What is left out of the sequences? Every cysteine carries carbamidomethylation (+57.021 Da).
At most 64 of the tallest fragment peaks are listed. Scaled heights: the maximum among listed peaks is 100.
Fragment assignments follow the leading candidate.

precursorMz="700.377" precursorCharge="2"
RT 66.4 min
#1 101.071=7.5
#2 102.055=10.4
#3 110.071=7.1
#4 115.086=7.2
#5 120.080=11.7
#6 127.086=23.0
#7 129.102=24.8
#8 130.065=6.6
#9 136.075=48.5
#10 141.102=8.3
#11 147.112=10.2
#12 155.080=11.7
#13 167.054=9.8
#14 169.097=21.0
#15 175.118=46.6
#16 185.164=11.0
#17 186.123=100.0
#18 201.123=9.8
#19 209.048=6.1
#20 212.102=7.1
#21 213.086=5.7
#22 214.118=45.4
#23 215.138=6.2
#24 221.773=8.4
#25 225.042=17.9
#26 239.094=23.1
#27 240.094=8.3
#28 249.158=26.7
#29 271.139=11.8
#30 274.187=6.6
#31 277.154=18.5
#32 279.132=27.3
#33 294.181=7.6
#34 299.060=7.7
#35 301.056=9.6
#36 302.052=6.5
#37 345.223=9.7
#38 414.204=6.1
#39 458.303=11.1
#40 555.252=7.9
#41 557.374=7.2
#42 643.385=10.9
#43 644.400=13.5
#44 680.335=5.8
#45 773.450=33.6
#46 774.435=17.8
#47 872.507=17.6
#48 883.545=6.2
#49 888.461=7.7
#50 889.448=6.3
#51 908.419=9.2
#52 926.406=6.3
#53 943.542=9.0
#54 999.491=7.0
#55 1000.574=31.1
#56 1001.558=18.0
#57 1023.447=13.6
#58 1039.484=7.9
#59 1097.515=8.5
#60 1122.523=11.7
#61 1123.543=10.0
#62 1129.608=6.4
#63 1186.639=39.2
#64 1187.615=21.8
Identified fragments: y1 +R (175.118); y2 +V (274.187); y3 +A (345.223); y4 +L (458.303); y5 +V (557.374); y6 +S (644.400); y7 +E (773.450); y8 +V (872.507); y9 +A (943.542); y10 +G (1000.574); y11 +E (1129.608); y12 +G (1186.639); b2 +NV (214.118); b3 +G (271.139); a2 (186.123); immonium E (102.055)
Top hit: NVGEGAVESVLAVR [very high]
Modifications: none; Formula: C59H102N18O21; Monoisotopic mass: 1398.7467 Da; Share of listed intensity explained: 40%; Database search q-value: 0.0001; Taxon: Nitrospira moscoviensis; Stretches of unproven order: N1-V2

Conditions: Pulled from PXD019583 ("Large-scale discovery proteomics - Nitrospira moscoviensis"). Derived from Nitrospira moscoviensis. Sample conditions: run type: fraction series; strain: M-1; genome: NZ_CP011801.1; material: cells; medium: NOB mineral salts medium with nitrite; setting: membrane bioreactor, steady state; extract: soluble protein fraction, high pH reversed-phase fractionated; fraction: high pH fraction 4. Peptides were generated by digestion with trypsin. Tandem mass spectra were obtained on Q Exactive.